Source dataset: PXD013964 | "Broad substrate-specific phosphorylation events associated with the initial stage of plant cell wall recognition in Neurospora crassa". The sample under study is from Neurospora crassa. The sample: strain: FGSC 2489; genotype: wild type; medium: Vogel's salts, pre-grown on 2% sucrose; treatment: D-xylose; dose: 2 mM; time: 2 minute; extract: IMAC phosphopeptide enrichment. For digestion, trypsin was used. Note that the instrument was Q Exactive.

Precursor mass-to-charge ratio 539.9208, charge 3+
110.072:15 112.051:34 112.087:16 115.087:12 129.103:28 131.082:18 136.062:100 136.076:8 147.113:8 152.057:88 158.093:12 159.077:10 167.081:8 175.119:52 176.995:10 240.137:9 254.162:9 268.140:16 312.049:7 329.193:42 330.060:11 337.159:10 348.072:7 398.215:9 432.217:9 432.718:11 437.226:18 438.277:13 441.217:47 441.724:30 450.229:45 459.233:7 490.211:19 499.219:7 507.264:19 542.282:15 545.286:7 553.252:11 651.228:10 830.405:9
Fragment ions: {"immonium R-NH3": 112.087, "y(1)-NH3": 158.093, "y(1)": 175.119, "b(4)-H3PO4": 437.226, "precursor-H3PO4³⁺": 507.264, "y(9)²⁺": 542.282, "y(7)": 830.405}
Assignment: RNPS(ph)PRPLSDNER
Chance of being right: 0.90
Modifications: phosphorylation on S4 | Precursor error: -0.9 ppm | Share of listed intensity explained: 17% | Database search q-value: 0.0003 | Observed mass: 1616.741 Da